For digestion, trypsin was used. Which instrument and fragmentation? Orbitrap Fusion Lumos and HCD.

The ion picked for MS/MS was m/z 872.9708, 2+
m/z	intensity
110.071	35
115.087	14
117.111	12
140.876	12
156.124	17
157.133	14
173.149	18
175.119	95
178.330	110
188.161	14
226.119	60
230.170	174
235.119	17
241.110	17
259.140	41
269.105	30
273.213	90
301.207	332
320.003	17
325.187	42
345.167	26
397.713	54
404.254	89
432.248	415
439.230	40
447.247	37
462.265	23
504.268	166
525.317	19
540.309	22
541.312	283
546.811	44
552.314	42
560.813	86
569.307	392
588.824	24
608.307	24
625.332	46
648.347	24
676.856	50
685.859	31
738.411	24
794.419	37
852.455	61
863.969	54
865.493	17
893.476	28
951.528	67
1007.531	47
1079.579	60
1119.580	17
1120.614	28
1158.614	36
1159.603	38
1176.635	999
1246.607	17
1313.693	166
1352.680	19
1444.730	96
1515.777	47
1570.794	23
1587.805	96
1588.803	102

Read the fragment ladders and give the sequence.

The neutral mass is 1743.927 Da for the 2+ precursor at m/z 872.9708.

Beginning at water plus a proton (19.018), read the y ions from the C-terminus:
y1 175.119: +156.101 = R
y ion 462.265: +287.146 = tentatively M + R, or T + W, order unknown
y ion 625.332: +163.067 = Y
y ion 738.411: +113.079 = L/I
y ion 852.455: +114.044 = N
y ion 951.528: +99.073 = V
y ion 1079.579: +128.051 = Q
y ion 1176.635: +97.056 = P
y ion 1313.693: +137.058 = H
y ion 1444.730: +131.037 = M
Delta mass, final y ion to intact peptide (MH+): 300.20 = A with the terminal +229.16

Beginning at a proton (1.007), read the b ions from the N-terminus:
b1 301.207: +300.200 = A with the terminal +229.16
b2 432.248: +131.041 = M
b3 569.307: +137.059 = H
b5 794.419: +225.112 = tentatively P + Q, order unknown
b6 893.476: +99.057 = V
b7 1007.531: +114.055 = N
b8 1120.614: +113.083 = L/I

Together the steps give (+229.16)-AMHPQVNLY(287.146 Da)R, with each open stretch written as its mass. Leu and Ile weigh the same, so both are written L.

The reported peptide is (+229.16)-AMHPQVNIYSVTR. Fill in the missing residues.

287.146 Da is SVT, whose residues add up to 287.148.
Peptide mass: 1743.929 Da (calculated).

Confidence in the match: 99%
Labelled peaks: immonium H at 110.07, y1 at 175.12, internal PQ at 226.12, tag ion at 230.17, internal HP at 235.12, internal MH-28 at 241.11, y2-17 at 259.14, internal MH at 269.11, a1 at 273.21, b1 at 301.21, internal PQV at 325.19, a2 at 404.25, b2 at 432.25, internal PQVN at 439.23, b6^2+ at 447.25, y4 at 462.27, b7^2+ at 504.27, a3 at 541.31, internal PQVNI at 552.31, b8^2+ at 560.81, b3 at 569.31, y10^2+ at 588.82, y5-17 at 608.31, y5 at 625.33, b4-18 at 648.35, b10-18^2+ at 676.86, b10^2+ at 685.86, y6 at 738.41, b5 at 794.42, y7 at 852.46, precursor-18^2+ at 863.97, a6 at 865.49, b6 at 893.48, y8 at 951.53, b7 at 1007.53, y9 at 1079.58, b8 at 1120.61, y10-18 at 1158.61, y10-17 at 1159.60, y10 at 1176.64, y11 at 1313.69, b10-18 at 1352.68, y12 at 1444.73